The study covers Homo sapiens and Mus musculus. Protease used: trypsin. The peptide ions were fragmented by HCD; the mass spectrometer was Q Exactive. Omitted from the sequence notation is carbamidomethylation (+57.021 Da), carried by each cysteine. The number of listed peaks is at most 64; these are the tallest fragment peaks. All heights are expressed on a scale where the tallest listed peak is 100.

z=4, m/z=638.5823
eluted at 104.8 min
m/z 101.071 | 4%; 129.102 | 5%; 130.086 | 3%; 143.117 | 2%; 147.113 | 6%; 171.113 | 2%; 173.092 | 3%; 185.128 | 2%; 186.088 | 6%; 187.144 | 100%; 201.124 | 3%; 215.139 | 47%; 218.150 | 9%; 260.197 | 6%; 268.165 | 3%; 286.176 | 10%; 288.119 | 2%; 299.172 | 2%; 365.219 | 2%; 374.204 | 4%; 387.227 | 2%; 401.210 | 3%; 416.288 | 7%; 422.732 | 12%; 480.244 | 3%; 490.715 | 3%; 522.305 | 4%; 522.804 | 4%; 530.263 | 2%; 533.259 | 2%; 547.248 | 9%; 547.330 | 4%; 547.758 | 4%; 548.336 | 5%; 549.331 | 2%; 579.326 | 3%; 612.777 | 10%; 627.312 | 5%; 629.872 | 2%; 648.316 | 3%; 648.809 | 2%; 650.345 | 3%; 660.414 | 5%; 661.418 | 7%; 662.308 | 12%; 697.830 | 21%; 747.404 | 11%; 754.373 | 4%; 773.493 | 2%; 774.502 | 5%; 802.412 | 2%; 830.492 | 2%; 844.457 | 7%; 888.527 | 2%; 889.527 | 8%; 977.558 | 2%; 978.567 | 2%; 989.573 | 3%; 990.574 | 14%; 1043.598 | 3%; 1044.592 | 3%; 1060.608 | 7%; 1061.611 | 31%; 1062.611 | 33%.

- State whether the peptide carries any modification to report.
  None.

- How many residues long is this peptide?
  The peptide is 24 residues long.

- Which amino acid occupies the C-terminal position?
  Lysine, K.

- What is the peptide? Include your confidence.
  GDLSGHFEHLMVALVTPPAVFDAK
Probability: 98%
Also possible: none in contention

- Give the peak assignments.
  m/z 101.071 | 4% ?; 129.102 | 5% y1-H2O; 130.086 | 3% y1-NH3; 143.117 | 2% ?; 147.113 | 6% y1; 171.113 | 2% ?; 173.092 | 3% ?; 185.128 | 2% ?; 186.088 | 6% ?; 187.144 | 100% ?; 201.124 | 3% y2-NH3; 215.139 | 47% ?; 218.150 | 9% y2; 260.197 | 6% ?; 268.165 | 3% int PAV; 286.176 | 10% ?; 288.119 | 2% ?; 299.172 | 2% ?; 365.219 | 2% int PPAV; 374.204 | 4% y7(2+); 387.227 | 2% ?; 401.210 | 3% ?; 416.288 | 7% ?; 422.732 | 12% y8(2+); 480.244 | 3% y4; 490.715 | 3% b9(2+); 522.305 | 4% ?; 522.804 | 4% ?; 530.263 | 2% int PAVFD; 533.259 | 2% ?; 547.248 | 9% ?; 547.330 | 4% ?; 547.758 | 4% ?; 548.336 | 5% ?; 549.331 | 2% ?; 579.326 | 3% y11(2+); 612.777 | 10% b11(2+); 627.312 | 5% int PPAVFD; 629.872 | 2% ?; 648.316 | 3% ?; 648.809 | 2% ?; 650.345 | 3% y6; 660.414 | 5% ?; 661.418 | 7% ?; 662.308 | 12% b12(2+); 697.830 | 21% b13(2+); 747.404 | 11% y7; 754.373 | 4% b14(2+); 773.493 | 2% ?; 774.502 | 5% ?; 802.412 | 2% b23(3+); 830.492 | 2% ?; 844.457 | 7% y8; 888.527 | 2% ?; 889.527 | 8% ?; 977.558 | 2% ?; 978.567 | 2% ?; 989.573 | 3% ?; 990.574 | 14% ?; 1043.598 | 3% ?; 1044.592 | 3% ?; 1060.608 | 7% ?; 1061.611 | 31% ?; 1062.611 | 33% ?.

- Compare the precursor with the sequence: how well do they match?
  Against the calculated m/z of 638.5808, the error is +2.4 ppm.

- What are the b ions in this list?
  b9, b11, b12, b13, b14 and b23.